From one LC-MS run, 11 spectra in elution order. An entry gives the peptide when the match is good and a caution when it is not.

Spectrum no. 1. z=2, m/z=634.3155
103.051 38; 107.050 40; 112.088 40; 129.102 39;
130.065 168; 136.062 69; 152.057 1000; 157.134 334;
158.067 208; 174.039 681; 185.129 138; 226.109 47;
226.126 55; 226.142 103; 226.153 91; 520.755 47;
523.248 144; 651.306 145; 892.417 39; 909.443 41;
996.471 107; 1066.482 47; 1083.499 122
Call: ALSSSK[Carbamyl]QSSSSR
Match confidence: 40%
Ion assignments: 523.248 is y5 | 651.306 is y6 | 909.443 is y8 | 996.471 is y9 | 1083.499 is y10 | 185.129 is b2 | 892.417 is y8-17 | 1066.482 is y10-17 | 157.134 is a2 | 112.088 is immonium R-17

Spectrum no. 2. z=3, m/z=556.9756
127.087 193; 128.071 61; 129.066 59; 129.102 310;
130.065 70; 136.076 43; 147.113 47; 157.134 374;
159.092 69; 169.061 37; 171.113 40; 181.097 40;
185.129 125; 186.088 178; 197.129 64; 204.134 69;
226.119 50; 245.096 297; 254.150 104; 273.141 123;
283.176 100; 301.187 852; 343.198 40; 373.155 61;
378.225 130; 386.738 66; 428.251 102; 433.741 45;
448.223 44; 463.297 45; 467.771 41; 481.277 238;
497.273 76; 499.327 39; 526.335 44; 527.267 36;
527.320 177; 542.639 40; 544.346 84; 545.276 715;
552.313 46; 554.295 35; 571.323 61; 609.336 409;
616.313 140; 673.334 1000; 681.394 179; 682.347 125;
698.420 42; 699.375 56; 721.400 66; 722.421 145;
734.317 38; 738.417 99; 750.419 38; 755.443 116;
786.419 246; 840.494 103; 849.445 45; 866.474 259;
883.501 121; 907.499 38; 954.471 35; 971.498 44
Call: ALKDVK[Carbamyl]GQIGAPM[Oxidation]PGK
Match confidence: 90%
Mods: carbamylation on K6 and oxidation on M13
Bonds covered: 13 of 15
Organism: Homo sapiens
Residues the ladder does not order: A1-L2, K3-D4
Ion assignments: 147.113 is y1 | 204.134 is y2 | 301.187 is y3 | 448.223 is y4 | 545.276 is y5 | 273.141 is y5(2+) | 616.313 is y6 | 673.334 is y7 | 786.419 is y8 | 971.498 is y10 | 185.129 is b2 | 428.251 is b4 | 527.320 is b5 | 698.420 is b6 | 755.443 is b7 | 378.225 is b7(2+) | 883.501 is b8 | 129.102 is y1-18 | 283.176 is y3-18 | 481.277 is y5-64 | 552.313 is y6-64 | 609.336 is y7-64 | 722.421 is y8-64 | 907.499 is y10-64 | 954.471 is y10-17 | 681.394 is b6-17 | 738.417 is b7-17 | 866.474 is b8-17 | 433.741 is b8-17(2+) | 157.134 is a2 | 499.327 is a5 | 129.066 is GA internal | 171.113 is IG internal | 186.088 is GQ internal | 226.119 is GAP internal | 245.096 is PM[Oxidation] internal | 343.198 is KDV internal | 373.155 is GAPM[Oxidation] internal

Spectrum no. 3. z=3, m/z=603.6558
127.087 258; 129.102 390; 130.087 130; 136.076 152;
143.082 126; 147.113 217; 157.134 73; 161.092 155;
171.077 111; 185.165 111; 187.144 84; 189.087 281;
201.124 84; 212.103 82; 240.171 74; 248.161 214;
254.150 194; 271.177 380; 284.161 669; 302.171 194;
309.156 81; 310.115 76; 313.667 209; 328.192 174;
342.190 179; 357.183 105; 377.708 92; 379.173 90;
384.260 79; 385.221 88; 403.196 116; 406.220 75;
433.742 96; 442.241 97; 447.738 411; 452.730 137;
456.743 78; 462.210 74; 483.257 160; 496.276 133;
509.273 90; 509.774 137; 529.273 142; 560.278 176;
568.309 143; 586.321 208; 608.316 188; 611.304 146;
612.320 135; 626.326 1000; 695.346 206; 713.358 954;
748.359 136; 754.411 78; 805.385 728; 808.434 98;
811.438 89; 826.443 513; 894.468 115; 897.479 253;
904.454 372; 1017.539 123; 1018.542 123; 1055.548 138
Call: [Carbamyl]-VKLDSPAGTALSPSGHTK
Match confidence: 85%
Mods: carbamylation on the N-terminus
Bonds covered: 16 of 17
Organism: Homo sapiens
Residues the ladder does not order: D4-S5
Ion assignments: 147.113 is y1 | 248.161 is y2 | 385.221 is y3 | 442.241 is y4 | 529.273 is y5 | 626.326 is y6 | 313.667 is y6(2+) | 713.358 is y7 | 357.183 is y7(2+) | 826.443 is y8 | 897.479 is y9 | 1055.548 is y11 | 612.320 is y13(2+) | 143.082 is b1 | 271.177 is b2 | 384.260 is b3 | 586.321 is b5 | 342.190 is b6(2+) | 754.411 is b7 | 377.708 is b7(2+) | 811.438 is b8 | 406.220 is b8(2+) | 456.743 is b9(2+) | 129.102 is y1-18 | 130.087 is y1-17 | 608.316 is y6-18 | 695.346 is y7-18 | 808.434 is y8-18 | 254.150 is b2-17 | 127.087 is b2-18(2+) | 568.309 is b5-18 | 894.468 is b9-18 | 447.738 is b9-18(2+) | 483.257 is b10-18(2+) | 201.124 is LS internal | 379.173 is PSGH internal

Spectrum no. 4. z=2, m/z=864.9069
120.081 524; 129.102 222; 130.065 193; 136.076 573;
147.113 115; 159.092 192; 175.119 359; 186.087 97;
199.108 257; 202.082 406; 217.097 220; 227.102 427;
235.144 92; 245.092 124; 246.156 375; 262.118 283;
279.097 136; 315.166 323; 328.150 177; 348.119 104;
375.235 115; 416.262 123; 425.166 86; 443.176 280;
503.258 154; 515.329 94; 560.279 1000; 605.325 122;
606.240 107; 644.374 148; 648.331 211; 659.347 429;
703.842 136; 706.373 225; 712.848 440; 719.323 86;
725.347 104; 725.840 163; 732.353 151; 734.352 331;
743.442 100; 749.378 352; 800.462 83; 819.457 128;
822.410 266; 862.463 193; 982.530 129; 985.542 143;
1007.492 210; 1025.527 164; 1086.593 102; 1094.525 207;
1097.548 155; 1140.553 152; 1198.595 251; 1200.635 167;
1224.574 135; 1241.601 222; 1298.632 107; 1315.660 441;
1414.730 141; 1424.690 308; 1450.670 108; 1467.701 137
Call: FNPETDYLTGTDGK[Carbamyl]K
Match confidence: 90%
Mods: carbamylation on K14
Bonds covered: 9 of 14
Organism: Homo sapiens
Residues the ladder does not order: F1-N2, P3-E4, G10-D12, G13-K14
Ion assignments: 147.113 is y1 | 375.235 is y3 | 648.331 is y6 | 749.378 is y7 | 862.463 is y8 | 1025.527 is y9 | 1140.553 is y10 | 1241.601 is y11 | 1467.701 is y13 | 734.352 is y13(2+) | 262.118 is b2 | 129.102 is y1-18 | 732.353 is y7-17 | 1224.574 is y11-17 | 1450.670 is y13-17 | 725.347 is y13-18(2+) | 725.840 is y13-17(2+) | 245.092 is b2-17 | 328.150 is PET internal | 443.176 is PETD internal | 606.240 is PETDY internal | 719.323 is PETDYL internal | 120.081 is immonium F | 136.076 is immonium Y

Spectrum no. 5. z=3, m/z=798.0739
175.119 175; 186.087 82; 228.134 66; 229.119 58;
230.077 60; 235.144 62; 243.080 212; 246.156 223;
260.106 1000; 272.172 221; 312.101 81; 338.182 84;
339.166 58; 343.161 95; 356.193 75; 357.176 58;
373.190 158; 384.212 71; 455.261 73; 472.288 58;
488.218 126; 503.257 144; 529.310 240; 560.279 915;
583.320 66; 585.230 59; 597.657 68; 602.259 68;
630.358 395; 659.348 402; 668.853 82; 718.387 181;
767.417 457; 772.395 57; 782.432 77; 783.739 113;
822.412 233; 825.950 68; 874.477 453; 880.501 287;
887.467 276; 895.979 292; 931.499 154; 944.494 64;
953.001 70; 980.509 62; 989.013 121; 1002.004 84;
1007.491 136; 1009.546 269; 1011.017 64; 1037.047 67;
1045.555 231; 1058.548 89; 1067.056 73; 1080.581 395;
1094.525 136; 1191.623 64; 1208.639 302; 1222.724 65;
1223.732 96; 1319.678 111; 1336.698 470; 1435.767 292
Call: none found

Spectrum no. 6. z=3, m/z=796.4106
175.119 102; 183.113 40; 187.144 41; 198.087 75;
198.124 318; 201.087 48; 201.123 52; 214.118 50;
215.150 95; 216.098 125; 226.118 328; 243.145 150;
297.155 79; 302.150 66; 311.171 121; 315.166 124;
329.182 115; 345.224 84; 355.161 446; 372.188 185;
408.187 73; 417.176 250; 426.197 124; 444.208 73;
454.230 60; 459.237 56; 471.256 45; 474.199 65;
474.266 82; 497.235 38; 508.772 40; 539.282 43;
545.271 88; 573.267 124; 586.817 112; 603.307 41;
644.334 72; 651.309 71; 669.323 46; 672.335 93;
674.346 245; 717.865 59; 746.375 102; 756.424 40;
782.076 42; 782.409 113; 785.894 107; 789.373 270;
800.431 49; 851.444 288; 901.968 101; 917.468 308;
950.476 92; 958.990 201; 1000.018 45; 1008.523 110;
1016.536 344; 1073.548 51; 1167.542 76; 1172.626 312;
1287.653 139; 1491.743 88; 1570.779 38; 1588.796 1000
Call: K[Carbamyl]AEVNTIPGFDGVVKDAEEAVR
Match confidence: 80%
Could also be: [Carbamyl]-KAEVNTIPGFDGVVKDAEEAVR [10%]
The peaks do not settle the modification site.
Organism: Homo sapiens
Ion assignments (best match): 175.119 is y1 | 345.224 is y3 | 474.266 is y4 | 603.307 is y5 | 674.346 is y6 | 789.373 is y7 | 917.468 is y8 | 459.237 is y8(2+) | 1016.536 is y9 | 508.772 is y9(2+) | 1172.626 is y11 | 586.817 is y11(2+) | 1287.653 is y12 | 644.334 is y12(2+) | 717.865 is y13(2+) | 1491.743 is y14 | 746.375 is y14(2+) | 1588.796 is y15 | 851.444 is y16(2+) | 901.968 is y17(2+) | 958.990 is y18(2+) | 1008.523 is y19(2+) | 243.145 is b2 | 372.188 is b3 | 471.256 is b4 | 1570.779 is y15-18 | 785.894 is y15-18(2+) | 950.476 is y18-17(2+) | 1000.018 is y19-17(2+) | 226.118 is b2-17 | 355.161 is b3-17 | 454.230 is b4-17 | 669.323 is b6-17 | 782.409 is b7-17 | 215.150 is a2 | 198.087 is NT-18 internal | 201.087 is AE internal | 214.118 is VN internal | 216.098 is NT internal | 297.155 is VNT-18 internal | 302.150 is PGF internal | 311.171 is NTI-18 internal | 315.166 is VNT internal | 329.182 is NTI internal | 417.176 is PGFD internal | 444.208 is EVNT internal | 474.199 is PGFDG internal | 573.267 is PGFDGV internal

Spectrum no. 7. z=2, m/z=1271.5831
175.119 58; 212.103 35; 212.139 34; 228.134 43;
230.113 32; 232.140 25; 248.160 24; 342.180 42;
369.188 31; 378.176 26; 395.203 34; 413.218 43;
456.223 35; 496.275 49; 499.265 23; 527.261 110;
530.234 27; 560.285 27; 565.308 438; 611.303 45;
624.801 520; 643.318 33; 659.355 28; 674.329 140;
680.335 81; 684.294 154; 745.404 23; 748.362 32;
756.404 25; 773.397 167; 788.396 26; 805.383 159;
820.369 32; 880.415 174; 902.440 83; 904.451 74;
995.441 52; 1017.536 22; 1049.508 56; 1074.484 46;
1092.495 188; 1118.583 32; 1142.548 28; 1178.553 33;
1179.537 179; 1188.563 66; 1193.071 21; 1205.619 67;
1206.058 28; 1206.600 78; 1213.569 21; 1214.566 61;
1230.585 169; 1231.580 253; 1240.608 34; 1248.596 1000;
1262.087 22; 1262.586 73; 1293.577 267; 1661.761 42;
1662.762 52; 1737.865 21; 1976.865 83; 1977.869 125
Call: GGPPFAFVEFEDPRDAEDAVYGR isolated at M+1
Match confidence: 90%
Mods: none
Bonds covered: 16 of 22
Organism: Homo sapiens
Residues the ladder does not order: G1-P3, P4-F5, P13-R14, A16-E17, A19-V20
Ion assignments: 175.119 is y1 | 232.140 is y2 | 395.203 is y3 | 565.308 is y5 | 680.335 is y6 | 880.415 is y8 | 995.441 is y9 | 1248.596 is y11 | 624.801 is y11(2+) | 820.369 is y14(2+) | 212.103 is b3 | 456.223 is b5 | 527.261 is b6 | 674.329 is b7 | 773.397 is b8 | 902.440 is b9 | 1049.508 is b10 | 1178.553 is b11 | 1293.577 is b12 | 1661.761 is b15 | 1976.865 is b18 | 378.176 is y3-17 | 1230.585 is y11-18 | 1231.580 is y11-17 | 499.265 is a6 | 745.404 is a8 | 1262.087 is prec-18(2+) | 342.180 is PPF internal | 369.188 is DPR internal | 413.218 is PPFA internal | 560.285 is PPFAF internal | 659.355 is PPFAFV internal | 684.294 is PRDAED internal | 1262.586 is prec-18(2+) 13C | 1662.762 is b15 13C | 1977.869 is b18 13C

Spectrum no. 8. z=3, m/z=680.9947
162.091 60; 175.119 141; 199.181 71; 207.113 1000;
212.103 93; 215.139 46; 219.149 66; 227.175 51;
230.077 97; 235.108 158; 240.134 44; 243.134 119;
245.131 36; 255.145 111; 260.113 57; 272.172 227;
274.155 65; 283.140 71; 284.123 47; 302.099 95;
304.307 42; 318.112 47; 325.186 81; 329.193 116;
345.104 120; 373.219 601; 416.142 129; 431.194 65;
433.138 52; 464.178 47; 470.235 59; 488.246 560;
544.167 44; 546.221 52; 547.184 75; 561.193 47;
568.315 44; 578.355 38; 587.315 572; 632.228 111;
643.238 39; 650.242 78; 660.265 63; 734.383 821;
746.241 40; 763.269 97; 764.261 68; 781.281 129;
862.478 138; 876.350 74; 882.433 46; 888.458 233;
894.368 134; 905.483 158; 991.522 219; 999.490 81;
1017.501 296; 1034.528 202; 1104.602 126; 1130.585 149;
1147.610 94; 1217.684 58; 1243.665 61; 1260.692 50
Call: SFNDDAMLIEK[Carbamyl]FVDTPR
Match confidence: 90%
Mods: carbamylation on K11
Bonds covered: 13 of 16
Organism: Homo sapiens
Residues the ladder does not order: S1-F2, N3-D4, D5-A6
Ion assignments: 175.119 is y1 | 272.172 is y2 | 373.219 is y3 | 488.246 is y4 | 587.315 is y5 | 734.383 is y6 | 905.483 is y7 | 1034.528 is y8 | 1147.610 is y9 | 1260.692 is y10 | 235.108 is b2 | 464.178 is b4 | 650.242 is b6 | 781.281 is b7 | 894.368 is b8 | 255.145 is y2-17 | 470.235 is y4-18 | 888.458 is y7-17 | 1017.501 is y8-17 | 1130.585 is y9-17 | 1243.665 is y10-17 | 561.193 is b5-18 | 632.228 is b6-18 | 763.269 is b7-18 | 764.261 is b7-17 | 876.350 is b8-18 | 207.113 is a2 | 199.181 is LI-28 internal | 215.139 is IE-28 internal | 227.175 is LI internal | 230.077 is ND internal | 243.134 is IE internal | 245.131 is ML internal | 302.099 is DDA internal | 318.112 is DAM internal | 345.104 is NDD internal | 416.142 is NDDA internal | 431.194 is DAML internal | 433.138 is DDAM internal

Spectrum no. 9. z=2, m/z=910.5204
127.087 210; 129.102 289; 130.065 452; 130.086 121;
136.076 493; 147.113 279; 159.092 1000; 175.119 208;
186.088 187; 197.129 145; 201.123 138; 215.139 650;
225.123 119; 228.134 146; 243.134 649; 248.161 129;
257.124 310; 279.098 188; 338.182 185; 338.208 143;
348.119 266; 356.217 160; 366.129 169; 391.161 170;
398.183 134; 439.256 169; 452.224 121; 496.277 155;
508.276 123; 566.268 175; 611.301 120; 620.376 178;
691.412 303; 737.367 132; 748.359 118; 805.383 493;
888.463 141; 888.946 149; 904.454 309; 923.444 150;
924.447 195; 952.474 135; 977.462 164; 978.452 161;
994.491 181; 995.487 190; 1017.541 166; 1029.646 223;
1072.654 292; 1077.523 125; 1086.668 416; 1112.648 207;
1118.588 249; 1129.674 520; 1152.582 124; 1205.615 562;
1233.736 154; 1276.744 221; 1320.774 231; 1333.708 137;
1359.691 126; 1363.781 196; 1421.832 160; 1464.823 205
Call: ELLTSFGPLK[Carbamyl]AFNLVK
Match confidence: 90%
Mods: carbamylation on K10
Bonds covered: 9 of 15
Organism: Homo sapiens
Residues the ladder does not order: E1-L2, P8-K10, F12-V15
Ion assignments: 147.113 is y1 | 620.376 is y5 | 691.412 is y6 | 1072.654 is y9 | 1129.674 is y10 | 1276.744 is y11 | 1363.781 is y12 | 1464.823 is y13 | 243.134 is b2 | 356.217 is b3 | 129.102 is y1-18 | 130.086 is y1-17 | 1112.648 is y10-17 | 225.123 is b2-18 | 338.208 is b3-18 | 439.256 is b4-18 | 215.139 is a2

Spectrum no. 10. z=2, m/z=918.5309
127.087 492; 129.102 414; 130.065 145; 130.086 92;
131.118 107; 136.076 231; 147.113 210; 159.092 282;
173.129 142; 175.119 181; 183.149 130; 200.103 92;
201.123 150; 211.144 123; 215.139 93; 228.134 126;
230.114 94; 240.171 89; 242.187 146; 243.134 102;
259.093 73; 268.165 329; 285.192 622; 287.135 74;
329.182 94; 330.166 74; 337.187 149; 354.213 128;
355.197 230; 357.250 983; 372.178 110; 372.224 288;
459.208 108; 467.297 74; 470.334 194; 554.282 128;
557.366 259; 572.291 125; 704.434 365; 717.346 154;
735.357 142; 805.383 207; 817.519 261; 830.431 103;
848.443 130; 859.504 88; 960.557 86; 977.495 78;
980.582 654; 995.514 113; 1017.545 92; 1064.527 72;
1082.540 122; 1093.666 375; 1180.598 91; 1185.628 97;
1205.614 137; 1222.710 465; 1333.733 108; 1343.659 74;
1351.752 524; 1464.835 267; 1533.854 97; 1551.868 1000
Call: IK[Carbamyl]SLEEIYLFSLPIK
Match confidence: 90%
Mods: carbamylation on K2
Bonds covered: 12 of 14
Organism: Homo sapiens
Residues the ladder does not order: I1-K2, P13-I14
Ion assignments: 147.113 is y1 | 357.250 is y3 | 470.334 is y4 | 557.366 is y5 | 704.434 is y6 | 817.519 is y7 | 980.582 is y8 | 1093.666 is y9 | 1222.710 is y10 | 1351.752 is y11 | 1464.835 is y12 | 1551.868 is y13 | 285.192 is b2 | 372.224 is b3 | 129.102 is y1-18 | 130.086 is y1-17 | 242.187 is y2-18 | 1333.733 is y11-18 | 1533.854 is y13-18 | 268.165 is b2-17 | 354.213 is b3-18 | 355.197 is b3-17 | 467.297 is b4-18 | 173.129 is SL-28 internal | 183.149 is LP-28 internal | 201.123 is SL internal | 211.144 is LP internal | 215.139 is LE-28 internal | 243.134 is LE internal | 259.093 is EE internal | 330.166 is SLE internal | 372.178 is LEE internal | 459.208 is SLEE internal | 136.076 is immonium Y

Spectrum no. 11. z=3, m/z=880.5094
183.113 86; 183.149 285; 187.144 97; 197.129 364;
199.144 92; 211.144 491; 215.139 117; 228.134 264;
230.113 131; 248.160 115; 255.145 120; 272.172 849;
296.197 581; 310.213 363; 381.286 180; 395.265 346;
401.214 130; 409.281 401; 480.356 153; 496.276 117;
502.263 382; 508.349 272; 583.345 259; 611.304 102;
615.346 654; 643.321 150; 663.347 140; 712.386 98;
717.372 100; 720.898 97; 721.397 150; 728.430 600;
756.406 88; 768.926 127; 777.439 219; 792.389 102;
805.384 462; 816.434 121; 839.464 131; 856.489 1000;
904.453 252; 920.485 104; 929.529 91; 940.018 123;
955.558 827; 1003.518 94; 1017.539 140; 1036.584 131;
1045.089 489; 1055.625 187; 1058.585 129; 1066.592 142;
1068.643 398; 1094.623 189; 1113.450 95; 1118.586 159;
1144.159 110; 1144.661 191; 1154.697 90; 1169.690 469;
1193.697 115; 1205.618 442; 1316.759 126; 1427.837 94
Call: LPVVVPLHSLDEK[Carbamyl]TLVQILTEPR
Match confidence: 85%
Mods: carbamylation on K13
Bonds covered: 13 of 22
Organism: Homo sapiens
Residues the ladder does not order: L1-P2, P6-K13, P22-R23
Ion assignments: 272.172 is y2 | 401.214 is y3 | 502.263 is y4 | 615.346 is y5 | 728.430 is y6 | 856.489 is y7 | 955.558 is y8 | 1068.643 is y9 | 1169.690 is y10 | 1066.592 is y18(2+) | 211.144 is b2 | 310.213 is b3 | 409.281 is b4 | 508.349 is b5 | 255.145 is y2-17 | 839.464 is y7-17 | 777.439 is b14-18(2+) | 183.149 is a2 | 381.286 is a4 | 480.356 is a5 | 187.144 is TL-28 internal | 197.129 is PV internal | 199.144 is VV internal | 215.139 is TL internal | 228.134 is VQ internal | 296.197 is PVV internal | 395.265 is PVVV internal | 663.347 is PLHSLD internal

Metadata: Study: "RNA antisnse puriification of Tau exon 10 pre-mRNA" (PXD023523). The specimen is from Homo sapiens. Recorded for this sample: strain: SH-SY5Y; material: cells; genotype: stably expressing Tau minigene; treatment: GAPDH mRNA probe pull-down (control); extract: RNA antisense purification after UV crosslinking. Enzymatic digestion was performed using trypsin. Measured on Q Exactive HF (HCD).